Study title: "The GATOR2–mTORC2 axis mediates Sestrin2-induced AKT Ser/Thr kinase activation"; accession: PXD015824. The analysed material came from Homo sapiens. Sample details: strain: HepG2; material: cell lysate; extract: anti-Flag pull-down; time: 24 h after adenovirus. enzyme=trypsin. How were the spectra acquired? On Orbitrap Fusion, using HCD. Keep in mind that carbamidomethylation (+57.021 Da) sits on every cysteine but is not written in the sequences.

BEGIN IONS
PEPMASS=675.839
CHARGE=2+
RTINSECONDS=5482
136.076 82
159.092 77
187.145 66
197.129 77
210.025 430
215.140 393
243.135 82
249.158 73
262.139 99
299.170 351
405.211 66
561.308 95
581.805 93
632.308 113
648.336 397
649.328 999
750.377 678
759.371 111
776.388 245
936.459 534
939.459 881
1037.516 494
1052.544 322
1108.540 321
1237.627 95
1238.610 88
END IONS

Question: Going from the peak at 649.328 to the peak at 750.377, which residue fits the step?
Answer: The two peaks differ by 101.049; this matches threonine (T), residue mass 101.048.

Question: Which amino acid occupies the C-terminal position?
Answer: The residue is arginine (R).

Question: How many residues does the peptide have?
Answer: Its length is 11 residues.

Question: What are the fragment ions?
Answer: 159.09 -> immonium W | 215.14 -> a2 | 243.14 -> b2 | 632.31 -> y5-17 | 649.33 -> y5 | 750.38 -> y6 | 936.46 -> y7 | 1037.52 -> y8 | 1108.54 -> y9

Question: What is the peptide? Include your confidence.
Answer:
#1 ELATWTPTEFR - 0.99

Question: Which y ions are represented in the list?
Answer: y5, y6, y7, y8 and y9.

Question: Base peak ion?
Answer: At m/z 649.328 the ion is y5, which denotes the last 5 residues (PTEFR), charge 1+.

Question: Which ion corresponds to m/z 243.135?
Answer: m/z 243.135, ion b2, the first 2 residues (EL), charge 1+.